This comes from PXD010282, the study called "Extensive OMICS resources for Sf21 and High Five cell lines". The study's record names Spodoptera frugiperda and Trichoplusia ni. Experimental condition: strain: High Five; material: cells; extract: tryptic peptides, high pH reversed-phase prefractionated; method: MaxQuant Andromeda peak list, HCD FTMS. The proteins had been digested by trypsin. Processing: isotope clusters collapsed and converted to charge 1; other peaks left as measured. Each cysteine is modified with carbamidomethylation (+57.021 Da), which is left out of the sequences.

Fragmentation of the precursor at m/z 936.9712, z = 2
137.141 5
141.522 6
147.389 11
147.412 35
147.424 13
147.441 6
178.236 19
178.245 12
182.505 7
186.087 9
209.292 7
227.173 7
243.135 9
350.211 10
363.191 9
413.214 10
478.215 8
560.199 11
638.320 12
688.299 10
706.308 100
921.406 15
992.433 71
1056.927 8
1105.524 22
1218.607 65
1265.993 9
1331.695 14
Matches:
* IENANILIANTPMDTDK (confidence 50%)
* LENANILIANTPMDTDK (confidence 50%)
The sequence fits with Ile and with Leu.
Fragment matches for the leading candidate: y3 = 363.191, y4 = 478.215, y6 = 706.308, y8 = 921.406, y9 = 992.433, y10 = 1105.524, y11 = 1218.607, y12 = 1331.695, b2 = 243.135, y6-H2O = 688.299, b6-NH3 = 638.320, int(NA) = 186.087, int(NANI) = 413.214